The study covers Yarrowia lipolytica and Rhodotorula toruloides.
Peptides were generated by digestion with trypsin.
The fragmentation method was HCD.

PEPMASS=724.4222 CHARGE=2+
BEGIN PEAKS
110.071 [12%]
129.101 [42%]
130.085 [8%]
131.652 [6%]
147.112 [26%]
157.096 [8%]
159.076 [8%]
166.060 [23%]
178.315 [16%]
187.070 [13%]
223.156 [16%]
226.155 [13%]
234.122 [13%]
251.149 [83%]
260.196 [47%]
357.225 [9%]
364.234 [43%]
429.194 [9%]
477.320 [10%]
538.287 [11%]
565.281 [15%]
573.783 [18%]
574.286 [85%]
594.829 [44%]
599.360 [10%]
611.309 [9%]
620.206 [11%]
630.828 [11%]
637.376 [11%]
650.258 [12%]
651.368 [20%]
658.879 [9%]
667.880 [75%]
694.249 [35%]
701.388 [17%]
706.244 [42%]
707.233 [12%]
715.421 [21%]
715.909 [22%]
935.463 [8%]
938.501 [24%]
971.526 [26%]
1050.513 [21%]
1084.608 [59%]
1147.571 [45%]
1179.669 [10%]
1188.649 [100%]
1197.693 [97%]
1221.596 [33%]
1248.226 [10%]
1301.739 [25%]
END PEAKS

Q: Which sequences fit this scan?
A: IHLLNRPATGDLK - high, 99%

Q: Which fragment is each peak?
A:
- y1, 147.112
- y2, 260.196
- y7, 701.388
- y9, 971.526
- y10, 1084.608
- y11, 1197.693
- y11++, 599.360
- y12++, 667.880
- b2, 251.149
- b3, 364.234
- b4, 477.320
- b11, 1188.649
- b11++, 594.829
- b12, 1301.739
- b12++, 651.368
- y1-H2O, 129.101
- y1-NH3, 130.085
- y11-H2O, 1179.669
- y12-H2O++, 658.879
- a2, 223.156
- precursor-H2O++, 715.421
- precursor-NH3++, 715.909
- int TG, 159.076
- Imm-H, 110.071

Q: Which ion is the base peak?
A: The peak at m/z 1188.649 comes from b11, that is, the first 11 residues (IHLLNRPATGD), charge 1+.

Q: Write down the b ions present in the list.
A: b2, b3, b4, b11 and b12.

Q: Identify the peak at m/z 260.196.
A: m/z 260.196 is labelled y2, which refers to the last 2 residues (LK), charge 1+.